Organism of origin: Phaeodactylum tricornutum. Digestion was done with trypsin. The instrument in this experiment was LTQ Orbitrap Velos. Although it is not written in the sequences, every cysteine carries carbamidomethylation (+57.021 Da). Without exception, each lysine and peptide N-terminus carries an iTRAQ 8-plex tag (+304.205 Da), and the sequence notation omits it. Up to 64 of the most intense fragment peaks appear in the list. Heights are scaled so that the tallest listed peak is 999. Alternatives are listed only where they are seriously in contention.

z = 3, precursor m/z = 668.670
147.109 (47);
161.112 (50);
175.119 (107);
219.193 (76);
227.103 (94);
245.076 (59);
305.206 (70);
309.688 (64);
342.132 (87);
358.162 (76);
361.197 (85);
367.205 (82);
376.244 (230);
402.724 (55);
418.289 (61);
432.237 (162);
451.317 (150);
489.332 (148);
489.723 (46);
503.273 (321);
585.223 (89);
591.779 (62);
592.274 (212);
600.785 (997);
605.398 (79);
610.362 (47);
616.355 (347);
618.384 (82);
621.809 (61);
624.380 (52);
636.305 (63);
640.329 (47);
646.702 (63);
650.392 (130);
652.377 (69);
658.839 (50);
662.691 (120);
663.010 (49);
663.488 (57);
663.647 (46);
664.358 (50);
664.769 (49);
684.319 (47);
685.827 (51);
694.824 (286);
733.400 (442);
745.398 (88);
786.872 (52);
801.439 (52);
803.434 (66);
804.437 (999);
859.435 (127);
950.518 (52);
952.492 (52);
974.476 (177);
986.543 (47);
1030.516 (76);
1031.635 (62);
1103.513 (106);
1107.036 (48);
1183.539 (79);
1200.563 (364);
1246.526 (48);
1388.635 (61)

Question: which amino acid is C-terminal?
R, that is, arginine.

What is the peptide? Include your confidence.
AIEDAPEDNELAAWR, very high

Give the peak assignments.
175.12: y1 | 227.10: int(PE) | 245.08: int(ED) | 342.13: int(PED) | 358.16: int(IED) | 361.20: y2 | 376.24: b1 | 432.24: y3 | 489.33: b2 | 503.27: y4 | 591.78: y10-H2O^2 | 592.27: y10-NH3^2 | 600.79: y10^2 | 616.36: y5 | 618.38: b3 | 636.31: y11^2 | 733.40: b4 | 745.40: y6 | 804.44: b5 | 859.44: y7 | 974.48: y8 | 1030.52: b7 | 1103.51: y9 | 1183.54: y10-NH3 | 1200.56: y10 | 1388.64: b10

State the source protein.
Alternative oxidase (PTTT1_LOCUS6089, A0A8J9S0E9), residues 165 to 179.

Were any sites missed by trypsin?
The peptide contains none.

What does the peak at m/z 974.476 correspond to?
The ion at m/z 974.476 is y8, corresponding to the last 8 residues (DNELAAWR), charge 1+.